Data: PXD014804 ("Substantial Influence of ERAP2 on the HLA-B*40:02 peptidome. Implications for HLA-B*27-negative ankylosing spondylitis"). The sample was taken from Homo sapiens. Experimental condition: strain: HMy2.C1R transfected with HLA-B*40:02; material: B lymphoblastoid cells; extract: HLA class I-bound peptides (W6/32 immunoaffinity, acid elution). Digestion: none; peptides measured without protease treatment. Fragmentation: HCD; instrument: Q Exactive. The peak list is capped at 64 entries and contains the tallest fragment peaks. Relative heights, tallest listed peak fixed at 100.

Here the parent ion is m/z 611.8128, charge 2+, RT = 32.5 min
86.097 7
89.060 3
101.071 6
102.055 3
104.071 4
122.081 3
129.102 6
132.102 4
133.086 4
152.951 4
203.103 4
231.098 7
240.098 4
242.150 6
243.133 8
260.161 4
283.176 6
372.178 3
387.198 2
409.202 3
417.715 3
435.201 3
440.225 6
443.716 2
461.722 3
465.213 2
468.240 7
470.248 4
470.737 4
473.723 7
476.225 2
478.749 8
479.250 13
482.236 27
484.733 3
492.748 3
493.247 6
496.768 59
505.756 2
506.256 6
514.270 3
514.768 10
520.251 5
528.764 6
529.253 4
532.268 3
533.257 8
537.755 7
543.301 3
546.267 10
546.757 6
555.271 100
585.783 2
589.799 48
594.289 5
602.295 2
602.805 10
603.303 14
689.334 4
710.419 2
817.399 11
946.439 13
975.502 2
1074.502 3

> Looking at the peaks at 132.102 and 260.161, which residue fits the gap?
Subtraction gives 128.059, which matches the residue mass of glutamine (Q) (128.059).

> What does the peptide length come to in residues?
Residues: 9.

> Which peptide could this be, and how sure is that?
TERRYQEQL (0.99)

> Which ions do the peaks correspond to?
{"86.097": "Imm-L/I", "101.071": "Imm-Q", "102.055": "Imm-E", "132.102": "y(1)+", "203.103": "a(2)+", "231.098": "b(2)+", "242.150": "y(2)-H2O+", "243.133": "y(2)-NH3+", "260.161": "y(2)+", "372.178": "y(3)-NH3+", "387.198": "b(3)+", "409.202": "b(6)-NH3++", "417.715": "b(6)++", "473.723": "b(7)-NH3++", "482.236": "b(7)++", "496.768": "y(7)++", "537.755": "b(8)-NH3++", "543.301": "b(4)+", "546.267": "b(8)++", "602.805": "precursor-H2O++", "603.303": "precursor-NH3++", "689.334": "b(5)-NH3+", "817.399": "b(6)-NH3+", "946.439": "b(7)-NH3+", "975.502": "y(7)-NH3+", "1074.502": "b(8)-NH3+"}

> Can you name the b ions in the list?
b2, b3, b4, b6, b7 and b8.

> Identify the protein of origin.
Rho guanine nucleotide exchange factor 39 (ARHGEF39, Q8N4T4), residues 33 to 41.

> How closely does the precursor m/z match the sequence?
Referenced to the computed m/z of 611.8124, the error is +0.7 ppm.

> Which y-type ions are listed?
y1, y2 and y7.